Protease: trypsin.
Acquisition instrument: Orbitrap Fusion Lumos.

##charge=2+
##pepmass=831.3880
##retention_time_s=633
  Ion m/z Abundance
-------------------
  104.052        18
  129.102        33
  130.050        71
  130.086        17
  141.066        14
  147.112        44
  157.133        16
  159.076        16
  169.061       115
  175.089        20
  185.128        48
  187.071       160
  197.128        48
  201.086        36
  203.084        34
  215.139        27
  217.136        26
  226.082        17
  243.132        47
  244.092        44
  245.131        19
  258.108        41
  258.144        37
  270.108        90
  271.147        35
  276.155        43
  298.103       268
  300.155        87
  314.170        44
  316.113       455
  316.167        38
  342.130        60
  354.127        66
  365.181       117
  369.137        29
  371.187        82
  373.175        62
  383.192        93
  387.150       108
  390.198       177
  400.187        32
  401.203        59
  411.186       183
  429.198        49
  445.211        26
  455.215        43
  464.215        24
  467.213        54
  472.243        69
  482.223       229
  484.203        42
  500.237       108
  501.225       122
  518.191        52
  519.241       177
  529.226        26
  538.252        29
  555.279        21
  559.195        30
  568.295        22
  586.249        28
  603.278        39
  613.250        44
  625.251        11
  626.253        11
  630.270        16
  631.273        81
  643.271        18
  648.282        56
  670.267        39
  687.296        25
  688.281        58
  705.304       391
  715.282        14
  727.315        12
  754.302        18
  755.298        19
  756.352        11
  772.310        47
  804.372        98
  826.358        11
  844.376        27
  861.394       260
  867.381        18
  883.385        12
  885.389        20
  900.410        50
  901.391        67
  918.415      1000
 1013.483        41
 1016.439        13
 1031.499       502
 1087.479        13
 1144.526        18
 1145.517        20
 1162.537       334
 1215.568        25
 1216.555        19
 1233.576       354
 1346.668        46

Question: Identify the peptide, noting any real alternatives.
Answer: {"EGEIAMLGGVGEENEK": 0.99}

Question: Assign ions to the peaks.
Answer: 147.112 = y1; 276.155 = y2; 390.198 = y3; 519.241 = y4; 648.282 = y5; 705.304 = y6; 804.372 = y7; 861.394 = y8; 918.415 = y9; 1031.499 = y10; 1162.537 = y11; 1233.576 = y12; 1346.668 = y13; 187.071 = b2; 316.113 = b3; 429.198 = b4; 500.237 = b5; 631.273 = b6; 129.102 = y1-18; 130.086 = y1-17; 258.144 = y2-18; 373.175 = y3-17; 501.225 = y4-18; 630.270 = y5-18; 687.296 = y6-18; 688.281 = y6-17; 900.410 = y9-18; 901.391 = y9-17; 1013.483 = y10-18; 1144.526 = y11-18; 1145.517 = y11-17; 1215.568 = y12-18; 1216.555 = y12-17; 169.061 = b2-18; 298.103 = b3-18; 411.186 = b4-18; 482.223 = b5-18; 159.076 = a2; 401.203 = a4; 472.243 = a5; 603.278 = a6; 157.133 = int. IA-28; 175.089 = int. AM-28; 185.128 = int. IA; 203.084 = int. AM; 215.139 = int. EI-28; 217.136 = int. ML-28; 226.082 = int. EN-18; 243.132 = int. EI; 244.092 = int. EN; 245.131 = int. ML; 300.155 = int. GEI; 314.170 = int. EIA; 316.167 = int. IAM; 445.211 = int. EIAM; 104.052 = imm(M)